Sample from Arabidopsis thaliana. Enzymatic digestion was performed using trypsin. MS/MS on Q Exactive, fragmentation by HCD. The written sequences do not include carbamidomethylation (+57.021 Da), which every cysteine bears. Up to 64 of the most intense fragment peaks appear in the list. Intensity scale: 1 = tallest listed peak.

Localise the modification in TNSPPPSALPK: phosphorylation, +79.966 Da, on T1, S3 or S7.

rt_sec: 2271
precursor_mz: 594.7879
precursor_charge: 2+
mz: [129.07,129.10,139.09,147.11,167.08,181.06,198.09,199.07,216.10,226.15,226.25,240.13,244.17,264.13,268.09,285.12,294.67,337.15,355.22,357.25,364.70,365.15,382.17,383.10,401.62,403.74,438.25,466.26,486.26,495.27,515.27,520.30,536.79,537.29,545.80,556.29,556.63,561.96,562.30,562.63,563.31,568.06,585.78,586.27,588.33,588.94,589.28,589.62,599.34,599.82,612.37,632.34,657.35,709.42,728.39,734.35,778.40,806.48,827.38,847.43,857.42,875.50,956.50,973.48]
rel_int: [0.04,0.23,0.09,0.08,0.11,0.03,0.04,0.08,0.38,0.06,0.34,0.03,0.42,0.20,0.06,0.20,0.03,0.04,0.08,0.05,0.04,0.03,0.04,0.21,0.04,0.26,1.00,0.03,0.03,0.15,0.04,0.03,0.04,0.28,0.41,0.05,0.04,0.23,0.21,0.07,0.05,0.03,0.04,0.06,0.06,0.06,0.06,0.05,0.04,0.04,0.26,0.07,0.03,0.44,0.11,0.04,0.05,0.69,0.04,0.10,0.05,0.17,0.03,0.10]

TNS[Phospho]PPPSALPK, modified at S3. Compatible with b2 at 216.10 and y9 at 973.48: S3. Not compatible: T1. The observation of y6 at 612.37, y7 at 709.42 and y8 at 806.48 is consistent with S3 and inconsistent with S7.

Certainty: confident
Peak identities: y1 147.11 | y2 244.17 | y3 357.25 | y6 612.37 | y7 709.42 | y7++ 355.22 | y8 806.48 | y8++ 403.74 | y9 973.48 | b2 216.10 | b3 383.10 | y1-H2O 129.10 | y2-H2O 226.15 | y9-H3PO4 875.50 | y9-H3PO4++ 438.25 | y10-H3PO4++ 495.27 | b2-H2O 198.09 | b2-NH3 199.07 | b3-H3PO4 285.12 | b4-H3PO4 382.17 | b8-H3PO4 734.35 | b9-H3PO4 847.43 | precursor-H3PO4++ 545.80 | precursor-H2O++ 585.78 | precursor-NH3++ 586.27 | internal PPSAL 466.26 | internal PPPSAL 563.31